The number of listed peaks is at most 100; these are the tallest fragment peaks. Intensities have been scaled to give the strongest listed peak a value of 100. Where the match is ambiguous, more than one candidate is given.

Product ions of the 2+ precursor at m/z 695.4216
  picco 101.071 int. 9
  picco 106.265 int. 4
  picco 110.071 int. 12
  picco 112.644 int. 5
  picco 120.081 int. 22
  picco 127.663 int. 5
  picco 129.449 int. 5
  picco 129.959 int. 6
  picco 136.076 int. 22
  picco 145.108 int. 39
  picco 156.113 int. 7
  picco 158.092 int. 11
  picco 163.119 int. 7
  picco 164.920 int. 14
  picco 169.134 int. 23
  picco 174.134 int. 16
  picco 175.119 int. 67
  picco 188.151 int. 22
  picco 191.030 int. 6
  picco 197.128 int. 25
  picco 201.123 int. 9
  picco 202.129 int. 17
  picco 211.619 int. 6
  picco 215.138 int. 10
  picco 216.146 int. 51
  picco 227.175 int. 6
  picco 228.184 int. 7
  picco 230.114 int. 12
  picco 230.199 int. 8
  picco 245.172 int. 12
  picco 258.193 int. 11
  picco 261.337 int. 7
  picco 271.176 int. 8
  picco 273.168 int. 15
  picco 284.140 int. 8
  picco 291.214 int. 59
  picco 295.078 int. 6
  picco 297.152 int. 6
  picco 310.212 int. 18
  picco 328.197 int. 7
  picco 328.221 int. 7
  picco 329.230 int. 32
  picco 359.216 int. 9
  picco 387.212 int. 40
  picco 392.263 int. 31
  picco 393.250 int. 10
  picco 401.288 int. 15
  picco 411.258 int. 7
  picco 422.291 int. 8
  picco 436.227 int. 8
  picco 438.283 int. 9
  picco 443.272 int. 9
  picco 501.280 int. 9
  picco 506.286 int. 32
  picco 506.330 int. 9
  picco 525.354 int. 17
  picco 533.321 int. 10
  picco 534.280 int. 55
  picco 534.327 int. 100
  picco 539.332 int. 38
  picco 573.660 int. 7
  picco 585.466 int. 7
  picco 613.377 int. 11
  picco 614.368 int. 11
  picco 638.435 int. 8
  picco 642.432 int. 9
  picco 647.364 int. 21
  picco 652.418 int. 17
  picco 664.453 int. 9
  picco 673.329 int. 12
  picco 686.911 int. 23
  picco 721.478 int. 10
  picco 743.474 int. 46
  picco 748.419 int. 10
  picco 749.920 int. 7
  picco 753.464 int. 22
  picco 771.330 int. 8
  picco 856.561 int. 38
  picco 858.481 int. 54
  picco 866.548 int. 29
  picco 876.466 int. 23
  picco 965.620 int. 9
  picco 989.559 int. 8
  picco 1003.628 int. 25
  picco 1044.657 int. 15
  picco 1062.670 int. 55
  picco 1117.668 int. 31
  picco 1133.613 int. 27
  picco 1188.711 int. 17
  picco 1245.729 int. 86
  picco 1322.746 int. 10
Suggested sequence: [iTRAQ4plex]-GANFITQILLR
Estimated probability: 99%
Next best: n/a
Theoretical neutral mass: 1388.8262 Da; Intensity explained: 36%; Protein: Dolichol-phosphate mannosyltransferase subunit 1 (Dpm1, O70152); Protein positions: 167-177; Protein's organism: Mus musculus; Observed mass: 1388.829 Da
Explained peaks: y1 = 175.119, b4 = 534.280, y6 = 743.474, b3 = 387.212, cleaved tag = 145.108, y7 = 856.561, a4 = 506.286, y9 = 1117.668, y8 = 1003.628, b7 = 876.466, p-NH3++ = 686.911, immonium F = 120.081, b5 = 647.364, b1 = 202.129, y10 = 1188.711, a1 = 174.134, y3 = 401.288, b2 = 273.168, a2 = 245.172, y1-NH3 = 158.092, b6 = 748.419, y5 = 642.432, a3 = 359.216, immonium Q = 101.071, y2-NH3 = 271.176, b8 = 989.559

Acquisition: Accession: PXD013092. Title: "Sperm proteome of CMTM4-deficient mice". The specimen is from Mus musculus. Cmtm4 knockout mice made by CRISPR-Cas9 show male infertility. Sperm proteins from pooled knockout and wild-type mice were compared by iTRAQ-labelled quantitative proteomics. The sample: material: sperm; itraq mix: Cmtm4 knockout and wild type. The digestion used trypsin. Spectra were acquired on Q Exactive.